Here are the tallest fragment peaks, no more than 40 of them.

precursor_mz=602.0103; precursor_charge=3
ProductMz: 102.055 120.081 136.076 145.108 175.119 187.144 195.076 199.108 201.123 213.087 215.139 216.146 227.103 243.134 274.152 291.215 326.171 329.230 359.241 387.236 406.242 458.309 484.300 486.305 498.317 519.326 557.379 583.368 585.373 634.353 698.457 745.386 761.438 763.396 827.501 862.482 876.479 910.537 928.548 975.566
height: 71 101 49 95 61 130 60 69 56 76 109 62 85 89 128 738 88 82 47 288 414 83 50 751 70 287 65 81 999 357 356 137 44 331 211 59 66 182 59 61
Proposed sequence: [+144.1021]-EIVVLETLEDIDK[+144.1021], 99%
Molecular formula: C75[13C]6H138N16[15N]2O27
Precursor mass error: -1.7 ppm
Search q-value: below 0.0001
Source protein: Reticulocalbin-1 (Rcn1, Q05186)
Position in protein: 199-211
Organism: Mus musculus
Measured neutral mass: 1803.009 Da
Residues whose order the peaks leave open: none
Identified fragments:
mz,ion
585.373,b4
486.305,b3
291.215,y1
406.242,y2
634.353,y4
698.457,b5
763.396,y5
387.236,b2
519.326,y3
827.501,b6
910.537,b7-H2O
745.386,y5-H2O
187.144,int. TL-CO
274.152,b1
215.139,int. TL
145.108,whole tag
243.134,int. LE
458.309,a3
102.055,imm. E
876.479,y6
557.379,a4
928.548,b7
359.241,a2

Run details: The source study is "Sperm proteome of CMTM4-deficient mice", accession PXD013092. Sample organism: Mus musculus. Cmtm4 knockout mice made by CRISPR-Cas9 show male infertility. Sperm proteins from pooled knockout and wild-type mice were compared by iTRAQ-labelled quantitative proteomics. Sample conditions: material: sperm; itraq mix: Cmtm4 knockout and wild type. Digestion: trypsin. Spectrometer: Q Exactive.